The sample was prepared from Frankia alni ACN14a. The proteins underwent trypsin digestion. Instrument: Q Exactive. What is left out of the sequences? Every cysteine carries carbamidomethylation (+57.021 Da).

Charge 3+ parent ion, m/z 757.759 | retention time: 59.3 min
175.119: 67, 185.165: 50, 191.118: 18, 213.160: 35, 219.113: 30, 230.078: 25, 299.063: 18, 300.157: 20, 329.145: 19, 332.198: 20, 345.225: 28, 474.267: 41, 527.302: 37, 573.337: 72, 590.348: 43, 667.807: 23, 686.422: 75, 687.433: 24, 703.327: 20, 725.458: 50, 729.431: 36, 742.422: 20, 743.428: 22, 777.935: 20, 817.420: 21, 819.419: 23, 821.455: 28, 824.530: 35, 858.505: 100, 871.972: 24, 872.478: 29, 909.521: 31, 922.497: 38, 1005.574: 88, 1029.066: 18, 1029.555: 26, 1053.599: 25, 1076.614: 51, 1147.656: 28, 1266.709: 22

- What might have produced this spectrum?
  KILADLAVNDAAAFTALVEVAR
Estimated confidence: confident, 99%
Competing matches: none close

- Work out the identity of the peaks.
  y1 175.12
internal LV-CO 185.17
internal AF-CO 191.12
internal LV 213.16
internal AF 219.11
internal ND 230.08
internal LAD 300.16
internal VND 329.15
y3 345.23
y4 474.27
b10^2+ 527.30
y5 573.34
y6 686.42
b7 725.46
b8 824.53
y8 858.51
y9 1005.57
b10 1053.60
y10 1076.61
y11 1147.66
b13 1266.71